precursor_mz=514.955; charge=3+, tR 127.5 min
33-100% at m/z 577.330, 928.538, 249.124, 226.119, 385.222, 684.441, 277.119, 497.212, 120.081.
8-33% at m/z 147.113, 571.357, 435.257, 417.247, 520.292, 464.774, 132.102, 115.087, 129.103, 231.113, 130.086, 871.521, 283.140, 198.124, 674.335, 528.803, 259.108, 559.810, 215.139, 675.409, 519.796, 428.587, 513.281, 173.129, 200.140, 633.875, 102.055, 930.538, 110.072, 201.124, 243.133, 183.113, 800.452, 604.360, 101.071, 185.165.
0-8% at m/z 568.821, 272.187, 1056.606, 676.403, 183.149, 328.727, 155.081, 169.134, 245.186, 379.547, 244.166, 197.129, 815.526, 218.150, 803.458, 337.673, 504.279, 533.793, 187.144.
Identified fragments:
147.113  y1 +K
218.150  y2 +A
604.360  y5 +MRV
871.521  y8 +PVA
928.538  y9 +G
464.774  y9 2+
1056.606  y10 +Q
528.803  y10 2+
577.330  y11 2+ +P
385.222  y11 3+
633.875  y12 2+ +L
277.119  b2 +EF
129.103  y1-H2O
130.086  y1-NH3
200.140  y2-H2O
201.124  y2-NH3
520.292  y10-NH3 2+
568.821  y11-NH3 2+
259.108  b2-H2O
102.055  a1
249.124  a2
155.081  int. GP
169.134  int. PV-CO
197.129  int. PV
198.124  int. PQ-CO
226.119  int. PQ
283.140  int. PQG
101.071  immonium Q
120.081  immonium F
Call: EFLPQGPVAMRVAK [very high, 99%]
Elemental formula: C70H115N19O18S | Calculated monoisotopic mass: 1541.8388 Da | Matched intensity: 59% | Backbone bonds with an ion: 8 of 13 | Organism: Homo sapiens | Measured neutral mass: 1541.843 Da | Order taken from the database: E1-F2, P7-A9, M10-V12

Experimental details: Organism: Homo sapiens. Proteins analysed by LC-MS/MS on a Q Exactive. The sample: method: Q Exactive, LC-MS/MS. The protease used was trypsin. Ions fragmented via HCD.